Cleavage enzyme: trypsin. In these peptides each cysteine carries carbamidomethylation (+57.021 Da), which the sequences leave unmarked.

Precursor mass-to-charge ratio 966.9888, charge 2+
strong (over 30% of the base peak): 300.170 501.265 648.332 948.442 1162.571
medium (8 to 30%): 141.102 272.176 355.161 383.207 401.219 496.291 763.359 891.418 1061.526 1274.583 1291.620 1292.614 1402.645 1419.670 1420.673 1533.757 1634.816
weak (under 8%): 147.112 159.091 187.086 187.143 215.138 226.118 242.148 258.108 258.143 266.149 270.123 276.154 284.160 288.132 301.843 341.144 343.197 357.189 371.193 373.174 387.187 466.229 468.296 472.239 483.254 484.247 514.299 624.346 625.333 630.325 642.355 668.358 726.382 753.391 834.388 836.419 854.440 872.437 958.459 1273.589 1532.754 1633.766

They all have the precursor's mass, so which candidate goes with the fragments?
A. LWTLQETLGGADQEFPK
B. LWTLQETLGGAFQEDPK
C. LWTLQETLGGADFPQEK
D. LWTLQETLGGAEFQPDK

Answer: C

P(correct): 99%
Peak assignments: y1 (147.112), Imm-W (159.091), internal TL-CO (187.143), internal TL (215.138), internal PQ (226.118), internal LQ (242.148), internal QE (258.108), y2-H2O (258.143), internal WT-H2O (270.123), a2 (272.176), y2 (276.154), internal WT (288.132), b2 (300.170), internal TLQ (343.197), internal PQE (355.161), internal LQE (371.193), b3-H2O (383.207), y3-NH3 (387.187), b3 (401.219), internal TLQE (472.239), y4-H2O (483.254), b4-H2O (496.291), y4 (501.265), b4 (514.299), b5-H2O (624.346), b5-NH3 (625.333), y5-H2O (630.325), b5 (642.355), y5 (648.332), b6-H2O (753.391), y6 (763.359), y7 (834.388), b7-H2O (854.440), b7 (872.437), y8 (891.418), y9 (948.442), precursor-NH3 2+ (958.459), y10 (1061.526), y11 (1162.571), y12-H2O (1273.589), y12-NH3 (1274.583), y12 (1291.620), y13-NH3 (1402.645), y13 (1419.670), y13 isotope (1420.673), y14 (1532.754)